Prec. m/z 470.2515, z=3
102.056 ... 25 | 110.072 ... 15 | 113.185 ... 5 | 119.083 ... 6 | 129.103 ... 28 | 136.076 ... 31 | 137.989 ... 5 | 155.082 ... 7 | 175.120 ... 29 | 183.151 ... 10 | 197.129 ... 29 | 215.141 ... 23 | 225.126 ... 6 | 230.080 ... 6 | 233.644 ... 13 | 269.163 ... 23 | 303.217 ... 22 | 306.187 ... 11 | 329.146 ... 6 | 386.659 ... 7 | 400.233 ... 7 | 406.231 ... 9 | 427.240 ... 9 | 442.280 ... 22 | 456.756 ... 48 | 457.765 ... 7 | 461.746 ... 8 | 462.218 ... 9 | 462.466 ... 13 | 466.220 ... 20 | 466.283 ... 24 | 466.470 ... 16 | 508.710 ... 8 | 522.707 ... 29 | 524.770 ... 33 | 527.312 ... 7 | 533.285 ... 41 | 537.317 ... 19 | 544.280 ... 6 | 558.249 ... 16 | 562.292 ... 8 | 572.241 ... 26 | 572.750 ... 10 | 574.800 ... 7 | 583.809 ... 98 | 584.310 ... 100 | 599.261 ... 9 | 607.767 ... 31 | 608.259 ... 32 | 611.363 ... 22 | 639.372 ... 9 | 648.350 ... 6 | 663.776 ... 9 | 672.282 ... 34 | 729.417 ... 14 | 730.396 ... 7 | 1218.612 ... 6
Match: ELTH(ox)TARPSGAPR 90%
Formula: C58H97N21O20; Monoisotopic mass: 1407.7219 Da; Precursor mass error: +7.7 ppm; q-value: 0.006; Organism: Acididesulfobacillus acetoxydans; Residues the ladder does not order: E1-L2, A6-R7, G10-P12
Ion assignments: 175.120 [y1+] | 400.233 [y4+] | 584.310 [y6+] | 406.231 [y8++] | 456.756 [y9++] | 533.285 [y10++] | 583.809 [y11++] | 461.746 [b8++] | 574.800 [y11-H2O++] | 225.126 [b2-H2O+] | 524.770 [b10-H2O++] | 102.056 [a1+] | 215.141 [a2+] | 110.072 [immonium H]

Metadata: The sample under study is from Acididesulfobacillus acetoxydans. The peptides come from proteins digested with trypsin. Which instrument and fragmentation? Orbitrap Exploris 480 and HCD.